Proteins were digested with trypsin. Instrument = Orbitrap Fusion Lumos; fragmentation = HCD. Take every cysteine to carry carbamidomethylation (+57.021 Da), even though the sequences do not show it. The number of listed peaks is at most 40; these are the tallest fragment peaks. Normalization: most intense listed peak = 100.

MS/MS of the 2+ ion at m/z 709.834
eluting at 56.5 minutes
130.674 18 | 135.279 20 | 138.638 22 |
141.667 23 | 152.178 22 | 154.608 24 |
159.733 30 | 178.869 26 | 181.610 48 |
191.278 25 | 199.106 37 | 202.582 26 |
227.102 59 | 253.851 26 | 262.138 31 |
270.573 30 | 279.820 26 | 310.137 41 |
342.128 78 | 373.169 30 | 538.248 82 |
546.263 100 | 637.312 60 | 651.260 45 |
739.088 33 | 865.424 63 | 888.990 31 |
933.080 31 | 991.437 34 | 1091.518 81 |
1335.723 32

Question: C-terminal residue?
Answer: Lysine (K)

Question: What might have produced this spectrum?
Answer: {"EPTPEDIVFEDK": "very high, 99%"}

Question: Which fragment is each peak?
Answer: [(199.11, "a2"), (227.10, "b2"), (262.14, "y2"), (310.14, "b3-H2O"), (342.13, "int PED"), (373.17, "y3-H2O"), (538.25, "y4"), (546.26, "y9^2+"), (637.31, "y5"), (651.26, "b6-H2O"), (865.42, "y7"), (1091.52, "y9")]

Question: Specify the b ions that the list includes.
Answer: b2.

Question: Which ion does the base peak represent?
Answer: The signal at m/z 546.263 corresponds to y9^2+, namely the last 9 residues (PEDIVFEDK), charge 2+.

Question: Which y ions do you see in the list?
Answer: y2, y4, y5, y7 and y9.

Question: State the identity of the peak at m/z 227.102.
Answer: m/z 227.102 = b2; the first 2 residues (EP), charge 1+.